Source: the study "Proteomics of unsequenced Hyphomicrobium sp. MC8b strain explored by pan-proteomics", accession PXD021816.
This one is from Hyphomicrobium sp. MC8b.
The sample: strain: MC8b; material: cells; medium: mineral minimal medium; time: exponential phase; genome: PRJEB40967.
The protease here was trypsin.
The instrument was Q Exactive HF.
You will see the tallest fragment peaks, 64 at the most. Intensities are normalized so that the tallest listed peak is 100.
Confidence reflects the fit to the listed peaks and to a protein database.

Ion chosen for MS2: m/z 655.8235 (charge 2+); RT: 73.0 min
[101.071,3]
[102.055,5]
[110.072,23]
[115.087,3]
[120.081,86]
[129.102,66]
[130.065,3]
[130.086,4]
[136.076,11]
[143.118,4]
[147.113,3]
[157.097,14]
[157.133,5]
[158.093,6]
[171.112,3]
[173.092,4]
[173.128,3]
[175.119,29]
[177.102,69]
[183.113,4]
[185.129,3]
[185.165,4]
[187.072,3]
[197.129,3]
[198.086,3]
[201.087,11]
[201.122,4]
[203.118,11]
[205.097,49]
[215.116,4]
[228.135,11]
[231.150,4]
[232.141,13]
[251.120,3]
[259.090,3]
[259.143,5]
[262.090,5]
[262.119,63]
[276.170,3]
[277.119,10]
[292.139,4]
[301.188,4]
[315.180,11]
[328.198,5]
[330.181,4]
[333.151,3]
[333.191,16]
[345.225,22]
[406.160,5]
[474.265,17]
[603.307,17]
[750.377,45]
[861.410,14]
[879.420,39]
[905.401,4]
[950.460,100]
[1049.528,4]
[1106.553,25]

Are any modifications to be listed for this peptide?
Yes, as follows: deamidation on Q8.

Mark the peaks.
175.12,y1 +R
232.14,y2 +G
345.23,y3 +I
474.27,y4 +E
603.31,y5 +Q(deam)
750.38,y6 +F
879.42,y7 +E
950.46,y8 +A
1049.53,y9 +V
1106.55,y10 +G
205.10,b2 +GF
262.12,b3 +G
158.09,y1-NH3
215.12,y2-NH3
328.20,y3-NH3
861.41,y7-H2O
177.10,a2
129.10,internal-GV-CO
143.12,internal-VA-CO
157.10,internal-GV
171.11,internal-VA
173.09,internal-AE-CO
201.09,internal-AE
228.14,internal-GVA
277.12,internal-EF
406.16,internal-EFQ(deam)
102.06,imm E
120.08,imm F

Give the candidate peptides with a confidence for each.
GFGVAEFQ(deam)EIGR
How sure: near certain

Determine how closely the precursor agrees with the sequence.
Calculated m/z: 655.8224; error: +1.7 ppm.